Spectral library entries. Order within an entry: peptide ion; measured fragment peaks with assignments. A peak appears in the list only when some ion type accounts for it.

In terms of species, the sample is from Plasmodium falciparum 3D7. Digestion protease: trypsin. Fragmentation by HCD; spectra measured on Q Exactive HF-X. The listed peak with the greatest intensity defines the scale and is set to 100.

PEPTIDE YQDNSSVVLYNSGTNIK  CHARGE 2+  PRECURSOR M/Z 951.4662
136.0760 100 imm Y
292.1297 42 b2
317.1100 7 int DNS
374.2428 7 y3
407.1573 18 b3
504.1737 7 b4-NH3
521.1982 9 b4
532.3066 12 y5
608.2311 10 b5
619.3410 23 y6
733.3902 39 y7
896.4470 59 y8
1009.5323 65 y9
1108.5979 62 y10
1207.6567 18 y11
1294.7076 21 y12
1381.7303 13 y13
1593.7684 7 y15-NH3
1610.7943 21 y15
Confidence in the match: high, 99%

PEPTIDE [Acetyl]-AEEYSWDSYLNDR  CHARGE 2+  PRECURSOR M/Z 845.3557
136.0758 45 imm Y
159.0917 29 imm W
175.1193 39 y1
241.0825 28 int EE-H2O
243.0978 94 b2
251.1035 10 int YS
259.0926 86 int EE
290.1469 13 y2
372.1409 100 b3
387.1591 7 y3-NH3
389.1465 6 int SWD
404.1898 24 y3
507.2062 6 a4
517.2728 31 y4
535.2018 18 b4
604.2234 18 b5-H2O
622.2342 12 b5
680.3369 22 y5
767.3691 65 y6
790.3063 6 b6-H2O
864.3785 5 y7-H2O
865.3688 4 y7-NH3
882.3955 70 y7
1068.4734 51 y8
1137.4905 10 y9-H2O
1155.5076 88 y9
1318.5768 34 y10
1447.6149 6 y11
Confidence in the match: high, 99%

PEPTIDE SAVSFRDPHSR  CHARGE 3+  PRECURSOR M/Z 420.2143
131.0815 100 a2
159.0766 40 b2
175.1189 37 y1
248.6352 25 y4++
262.1505 16 y2
399.2072 32 y3
496.2601 65 y4
506.2385 19 int SFRD
550.7825 36 y9++
763.3637 30 b7
Confidence in the match: high, 98%